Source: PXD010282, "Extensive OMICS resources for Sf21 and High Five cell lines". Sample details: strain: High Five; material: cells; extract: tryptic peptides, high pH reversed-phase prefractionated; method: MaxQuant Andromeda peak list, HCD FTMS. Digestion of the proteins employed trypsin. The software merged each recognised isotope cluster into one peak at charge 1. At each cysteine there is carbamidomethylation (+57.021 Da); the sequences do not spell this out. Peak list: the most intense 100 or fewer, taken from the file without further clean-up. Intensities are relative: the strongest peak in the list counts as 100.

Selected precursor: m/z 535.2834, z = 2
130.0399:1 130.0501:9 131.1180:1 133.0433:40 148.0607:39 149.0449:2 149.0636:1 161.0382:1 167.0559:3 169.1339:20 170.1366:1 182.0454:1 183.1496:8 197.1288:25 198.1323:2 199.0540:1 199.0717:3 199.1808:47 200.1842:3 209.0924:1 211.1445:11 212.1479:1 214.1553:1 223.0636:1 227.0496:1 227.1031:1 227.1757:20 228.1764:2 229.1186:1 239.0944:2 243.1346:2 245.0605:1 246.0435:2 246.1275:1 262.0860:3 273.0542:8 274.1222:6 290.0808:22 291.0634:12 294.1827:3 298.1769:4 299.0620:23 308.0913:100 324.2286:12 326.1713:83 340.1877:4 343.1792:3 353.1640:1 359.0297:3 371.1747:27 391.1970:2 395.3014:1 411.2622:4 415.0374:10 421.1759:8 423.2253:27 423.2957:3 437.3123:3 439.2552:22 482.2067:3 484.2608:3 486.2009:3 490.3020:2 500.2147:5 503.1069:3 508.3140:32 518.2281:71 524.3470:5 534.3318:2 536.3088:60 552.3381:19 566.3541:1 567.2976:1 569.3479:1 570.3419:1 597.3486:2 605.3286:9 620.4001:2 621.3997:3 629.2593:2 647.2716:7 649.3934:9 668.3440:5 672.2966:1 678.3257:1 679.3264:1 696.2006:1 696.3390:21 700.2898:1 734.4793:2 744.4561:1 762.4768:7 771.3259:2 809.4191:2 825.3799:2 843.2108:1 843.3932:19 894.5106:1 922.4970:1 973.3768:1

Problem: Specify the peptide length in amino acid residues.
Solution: A total of 9 residues.

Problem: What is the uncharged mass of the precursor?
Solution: 1068.552 Da = 2 × (m/z − 1.00728).

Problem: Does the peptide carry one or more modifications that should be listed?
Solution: No modification to report.

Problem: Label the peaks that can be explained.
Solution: 148.0607 is y1 +E | 308.0913 is y2 +C | 421.1759 is y3 +L | 518.2281 is y4 +P | 647.2716 is y5 +E | 843.3932 is y7 +PV | 227.1757 is b2 +LL | 324.2286 is b3 +P | 423.2957 is b4 +V | 552.3381 is b5 +E | 649.3934 is b6 +P | 762.4768 is b7 +L | 130.0501 is y1-H2O | 290.0808 is y2-H2O | 500.2147 is y4-H2O | 629.2593 is y5-H2O | 825.3799 is y7-H2O | 199.1808 is a2 | 395.3014 is a4 | 524.3470 is a5 | 621.3997 is a6 | 734.4793 is a7 | 169.1339 is internal PV-CO | 183.1496 is internal LP-CO | 197.1288 is internal PV | 209.0924 is internal EP-H2O | 211.1445 is internal LP | 227.1031 is internal EP | 229.1186 is internal VE | 246.1275 is internal LC-CO | 274.1222 is internal LC | 326.1713 is internal PVE | 340.1877 is internal EPL | 371.1747 is internal PLC | 423.2253 is internal PVEP | 439.2552 is internal LPVE | 536.3088 is internal PVEPL | 696.3390 is internal PVEPLC | 133.0433 is C(cam) immonium | 149.0636 is y1 isotope | 170.1366 is internal PV-CO isotope | 198.1323 is internal PV isotope | 200.1842 is a2 isotope | 212.1479 is internal LP isotope | 228.1764 is b2 isotope

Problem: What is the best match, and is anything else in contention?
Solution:
#1 LLPVEPLCE	confident

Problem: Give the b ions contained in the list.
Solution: b2, b3, b4, b5, b6 and b7.